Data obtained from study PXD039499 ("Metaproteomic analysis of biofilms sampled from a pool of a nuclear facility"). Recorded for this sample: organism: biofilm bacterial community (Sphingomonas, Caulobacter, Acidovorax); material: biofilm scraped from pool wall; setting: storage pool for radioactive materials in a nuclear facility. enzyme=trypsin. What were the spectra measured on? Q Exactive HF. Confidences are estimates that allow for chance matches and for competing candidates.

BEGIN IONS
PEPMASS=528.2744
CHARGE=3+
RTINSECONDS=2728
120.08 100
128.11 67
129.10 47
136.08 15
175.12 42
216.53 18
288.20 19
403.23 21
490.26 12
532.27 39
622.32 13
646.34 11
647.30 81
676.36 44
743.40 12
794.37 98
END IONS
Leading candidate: YKEAALLFDEVER
P(correct): 0.98
Alternative assignments: nothing close
Precursor error: -1.6 ppm
Explained intensity: 71%
Observed mass: 1581.801 Da
Residues the ladder does not order: Y1-K2, E3-L6, V11-E12
Labelled peaks: 120.08 F immonium | 136.08 Y immonium | 175.12 y1 | 403.23 y3 | 532.27 y4 | 646.34 y11^2 | 647.30 y5 | 676.36 b6 | 794.37 y6